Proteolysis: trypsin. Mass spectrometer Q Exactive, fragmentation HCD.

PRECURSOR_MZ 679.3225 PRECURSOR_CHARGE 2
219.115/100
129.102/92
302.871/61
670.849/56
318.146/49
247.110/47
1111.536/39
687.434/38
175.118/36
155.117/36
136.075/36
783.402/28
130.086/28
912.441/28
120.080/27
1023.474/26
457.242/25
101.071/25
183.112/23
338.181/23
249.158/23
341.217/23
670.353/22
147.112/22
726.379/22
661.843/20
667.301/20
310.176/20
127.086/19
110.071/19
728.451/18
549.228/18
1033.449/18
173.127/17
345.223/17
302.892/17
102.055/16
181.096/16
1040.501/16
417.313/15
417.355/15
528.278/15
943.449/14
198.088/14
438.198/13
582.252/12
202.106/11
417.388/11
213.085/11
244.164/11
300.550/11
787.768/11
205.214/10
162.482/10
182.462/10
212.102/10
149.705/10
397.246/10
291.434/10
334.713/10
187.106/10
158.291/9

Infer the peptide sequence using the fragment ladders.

Converting the precursor at m/z 679.3225 (2+) to neutral mass gives 1356.630 Da.

y series from the C-terminal end, starting value H2O + H+ (19.018):
y1 147.112: +128.094 = K
y2 310.176: +163.064 = Y
y3 457.242: +147.066 = F
y4 528.278: +71.036 = A
y6 726.379: +198.101 = a gap, perhaps P + T
y7 783.402: +57.023 = G
y8 912.441: +129.039 = E
y9 1040.501: +128.060 = Q
y10 1111.536: +71.035 = A
Step from the last y ion to MH+: 246.10 = a gap, perhaps M(+15.99) + V

For the b series, read from the N-terminus and start from a proton (1.007):
b2 247.110: +246.103 = a gap, perhaps M(+15.99) + V
b3 318.146: +71.036 = A

What the steps support is <246.103>AQEG<198.101>AFYK; they leave the rest open.

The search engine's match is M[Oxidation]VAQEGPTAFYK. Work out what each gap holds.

Gap 246.103 -> M[Oxidation]V (246.104)
Gap 198.101 -> PT (198.100)
Peptide mass: 1356.638 Da (calculated).

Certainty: 0.99
Matched peaks: 147.112 (y1), 310.176 (y2), 457.242 (y3), 528.278 (y4), 726.379 (y6), 783.402 (y7), 912.441 (y8), 1040.501 (y9), 1111.536 (y10), 247.110 (b2), 318.146 (b3), 129.102 (y1-H2O), 130.086 (y1-NH3), 1023.474 (y9-NH3), 183.112 (b2-CH4SO), 219.115 (a2), 101.071 (Imm-Q), 102.055 (Imm-E), 120.080 (Imm-F), 136.075 (Imm-Y)